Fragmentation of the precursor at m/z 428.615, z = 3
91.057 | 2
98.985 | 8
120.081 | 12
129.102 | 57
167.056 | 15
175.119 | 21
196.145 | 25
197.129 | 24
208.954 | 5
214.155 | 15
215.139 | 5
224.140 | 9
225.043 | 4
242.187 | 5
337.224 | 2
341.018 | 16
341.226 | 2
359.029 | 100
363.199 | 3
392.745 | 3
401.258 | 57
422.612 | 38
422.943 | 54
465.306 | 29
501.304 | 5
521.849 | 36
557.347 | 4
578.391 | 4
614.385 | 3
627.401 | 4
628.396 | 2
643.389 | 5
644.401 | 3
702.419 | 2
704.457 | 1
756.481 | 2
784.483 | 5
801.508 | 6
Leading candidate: QIIKPFILRR
Probability correct: 0.99
Elemental formula: C61H106N18O12
Intensity explained: 51%
Bond coverage: 6 of 9
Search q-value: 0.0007
Source protein: SWI/SNF-related matrix-associated actin-dependent regulator of chromatin subfamily A containing DEAD/H box 1 (Smarcad1, Q04692)
Neutral mass: 1282.823 Da
Order taken from the database: F6-R9
Assignments:
immonium F: 120.081
y1: 175.119
a2: 214.155
b2-18: 224.140
internal IK: 242.187
b3-18: 337.224
y6-17^2: 392.745
y6^2: 401.258
parent-18^3: 422.612
parent-17^3: 422.943
y7^2: 465.306
y8^2: 521.849
y9^2: 578.391
internal PFILR: 627.401
y5: 704.457
y6-17: 784.483
y6: 801.508

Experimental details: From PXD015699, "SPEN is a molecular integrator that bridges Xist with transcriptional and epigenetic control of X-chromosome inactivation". Species sampled: Mus musculus. Sample conditions: material: nuclear extract; extract: GFP-trap immunoprecipitate. The proteins were cleaved with trypsin. The fragmentation method was HCD, and the measurements were made on Q Exactive HF-X.